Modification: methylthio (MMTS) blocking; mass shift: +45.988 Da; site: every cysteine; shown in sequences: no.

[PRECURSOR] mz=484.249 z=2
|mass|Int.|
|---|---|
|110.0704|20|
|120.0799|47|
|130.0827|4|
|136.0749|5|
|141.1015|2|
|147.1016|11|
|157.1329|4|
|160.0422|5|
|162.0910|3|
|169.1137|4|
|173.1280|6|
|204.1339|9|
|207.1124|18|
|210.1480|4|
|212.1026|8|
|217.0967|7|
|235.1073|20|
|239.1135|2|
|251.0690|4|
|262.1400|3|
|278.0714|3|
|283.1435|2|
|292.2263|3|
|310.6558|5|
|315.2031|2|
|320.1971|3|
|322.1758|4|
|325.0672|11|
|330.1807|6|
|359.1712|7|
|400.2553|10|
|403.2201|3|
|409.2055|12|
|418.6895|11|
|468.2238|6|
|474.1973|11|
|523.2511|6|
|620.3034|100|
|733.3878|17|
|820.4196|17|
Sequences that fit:
- FSIPNFDK (almost certain, 99%)
Share of listed intensity explained: 68% | Bond coverage: 6 of 7 | Protein's organism: Heligmosomoides polygyrus
Fragment annotation:
* 262.1400 = y2 +DK
* 409.2055 = y3 +F
* 523.2511 = y4 +N
* 620.3034 = y5 +P
* 310.6558 = y5^2+
* 733.3878 = y6 +I
* 820.4196 = y7 +S
* 235.1073 = b2 +FS
* 217.0967 = b2-H2O
* 330.1807 = b3-H2O
* 207.1124 = a2
* 320.1971 = a3
* 212.1026 = internal PN
* 359.1712 = internal PNF
* 474.1973 = internal PNFD
* 120.0799 = Imm-F

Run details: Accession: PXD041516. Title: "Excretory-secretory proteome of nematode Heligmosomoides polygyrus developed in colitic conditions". This one is from Heligmosomoides polygyrus bakeri. Sample details: material: excretory-secretory products; time: L4 stage (6 days post infection). Digestion of the proteins employed trypsin. Acquired on LTQ Orbitrap Elite.